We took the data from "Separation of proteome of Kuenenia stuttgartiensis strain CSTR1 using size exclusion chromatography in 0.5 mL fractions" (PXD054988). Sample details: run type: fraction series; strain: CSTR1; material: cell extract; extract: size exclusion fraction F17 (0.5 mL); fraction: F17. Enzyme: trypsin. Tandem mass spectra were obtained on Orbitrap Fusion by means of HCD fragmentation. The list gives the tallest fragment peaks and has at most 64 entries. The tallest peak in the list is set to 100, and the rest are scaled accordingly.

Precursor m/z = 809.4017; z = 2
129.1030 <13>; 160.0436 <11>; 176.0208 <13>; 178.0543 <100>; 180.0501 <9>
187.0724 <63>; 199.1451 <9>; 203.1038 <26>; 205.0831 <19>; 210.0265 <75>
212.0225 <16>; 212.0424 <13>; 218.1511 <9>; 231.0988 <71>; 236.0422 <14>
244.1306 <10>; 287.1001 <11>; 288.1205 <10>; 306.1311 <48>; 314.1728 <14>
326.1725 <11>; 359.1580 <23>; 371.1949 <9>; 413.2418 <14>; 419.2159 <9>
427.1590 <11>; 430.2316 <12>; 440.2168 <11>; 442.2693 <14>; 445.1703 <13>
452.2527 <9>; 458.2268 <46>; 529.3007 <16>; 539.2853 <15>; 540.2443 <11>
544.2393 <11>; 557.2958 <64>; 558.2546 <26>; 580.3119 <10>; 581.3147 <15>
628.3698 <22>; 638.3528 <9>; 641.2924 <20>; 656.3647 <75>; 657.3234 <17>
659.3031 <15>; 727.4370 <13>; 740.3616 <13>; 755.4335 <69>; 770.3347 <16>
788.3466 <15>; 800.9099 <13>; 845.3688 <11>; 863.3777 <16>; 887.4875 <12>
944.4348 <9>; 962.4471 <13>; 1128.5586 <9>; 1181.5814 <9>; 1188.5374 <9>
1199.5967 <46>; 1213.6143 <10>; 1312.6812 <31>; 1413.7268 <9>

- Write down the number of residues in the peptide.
  Residue count: 17.

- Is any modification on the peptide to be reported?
  Negative.

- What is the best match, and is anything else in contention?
  DKDVVVVGGGDSALTEG - high

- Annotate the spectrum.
  y2-H2O at 187.0724, VV internal at 199.1451, TE-CO internal at 203.1038, y2 at 205.0831, TE internal at 231.0988, b2 at 244.1306, GGGD internal at 287.1001, y3-H2O at 288.1205, y3 at 306.1311, DVV internal at 314.1728, b3 at 359.1580, DVVV internal at 413.2418, y4 at 419.2159, a4 at 430.2316, b4-H2O at 440.2168, KDVV internal at 442.2693, b4 at 458.2268, a5 at 529.3007, b5-H2O at 539.2853, b5 at 557.2958, a6 at 628.3698, b6-H2O at 638.3528, b6 at 656.3647, a7 at 727.4370, b7 at 755.4335, y9-H2O at 788.3466, y10-H2O at 845.3688, y10 at 863.3777, y11-H2O at 944.4348, y11 at 962.4471, b12 at 1128.5586, b13-H2O at 1181.5814, b13 at 1199.5967, b14 at 1312.6812, b15 at 1413.7268

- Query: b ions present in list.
  b2, b3, b4, b5, b6, b7, b12, b13, b14 and b15.

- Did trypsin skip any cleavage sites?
  1; cleavage was missed after K2.

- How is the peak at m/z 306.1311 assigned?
  The ion observed at m/z 306.1311 is y3. It represents the last 3 residues (TEG), charge 1+.

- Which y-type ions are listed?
  y2, y3, y4, y10 and y11.